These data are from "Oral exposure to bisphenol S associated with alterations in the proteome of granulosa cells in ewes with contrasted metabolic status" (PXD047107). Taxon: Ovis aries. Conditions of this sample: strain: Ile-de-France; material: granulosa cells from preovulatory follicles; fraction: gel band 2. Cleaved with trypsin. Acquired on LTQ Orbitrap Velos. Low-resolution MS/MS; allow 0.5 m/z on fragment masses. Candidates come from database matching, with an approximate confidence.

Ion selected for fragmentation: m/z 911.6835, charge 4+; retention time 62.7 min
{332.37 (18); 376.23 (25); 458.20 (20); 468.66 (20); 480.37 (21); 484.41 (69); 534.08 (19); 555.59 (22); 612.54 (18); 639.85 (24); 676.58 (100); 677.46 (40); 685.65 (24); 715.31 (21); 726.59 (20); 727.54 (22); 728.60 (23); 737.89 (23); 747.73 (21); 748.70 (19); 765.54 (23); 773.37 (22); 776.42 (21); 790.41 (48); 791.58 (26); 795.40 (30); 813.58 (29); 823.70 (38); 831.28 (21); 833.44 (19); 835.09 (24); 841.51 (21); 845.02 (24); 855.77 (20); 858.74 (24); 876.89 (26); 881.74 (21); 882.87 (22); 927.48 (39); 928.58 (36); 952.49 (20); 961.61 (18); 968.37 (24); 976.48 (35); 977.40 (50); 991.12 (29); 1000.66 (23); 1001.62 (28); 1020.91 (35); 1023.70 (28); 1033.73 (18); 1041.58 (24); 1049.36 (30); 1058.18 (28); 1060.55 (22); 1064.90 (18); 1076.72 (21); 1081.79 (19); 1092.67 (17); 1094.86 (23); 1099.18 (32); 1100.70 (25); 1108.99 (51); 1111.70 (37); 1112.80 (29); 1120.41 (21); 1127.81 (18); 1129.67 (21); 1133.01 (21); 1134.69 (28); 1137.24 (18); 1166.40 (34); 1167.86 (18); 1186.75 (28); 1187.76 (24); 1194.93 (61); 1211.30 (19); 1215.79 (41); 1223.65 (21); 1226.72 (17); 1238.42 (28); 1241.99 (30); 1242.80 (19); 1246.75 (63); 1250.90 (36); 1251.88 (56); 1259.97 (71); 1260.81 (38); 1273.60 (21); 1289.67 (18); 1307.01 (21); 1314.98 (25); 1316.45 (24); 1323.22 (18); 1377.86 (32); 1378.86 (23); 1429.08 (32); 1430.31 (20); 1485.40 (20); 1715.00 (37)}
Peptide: LRVDKNSWQEGDTYAC(+71.04)VVMHEALHNHYTQK 65%; else another sequence or form 35%
Precursor neutral mass: 3642.705 Da
Fragment ions:
y3: 376.23
y5: 676.58
y6: 790.41
y7: 927.48
y9: 1111.70
y11: 1377.86
y16++: 976.48
y17++: 1058.18
y18++: 1108.99
y19++: 1166.40
y20++: 1194.93
y22++: 1323.22
b4: 484.41
b5: 612.54
b6: 726.59
b7: 813.58
b9: 1127.81
b12++: 715.31
b13++: 765.54
b24+++: 952.49
y8-NH3: 1023.70
y10-NH3: 1223.65
b15++ or y22+++: 882.87
y5 iso1: 677.46
y6 iso1: 791.58
y9 iso1: 1112.80
y11 iso1: 1378.86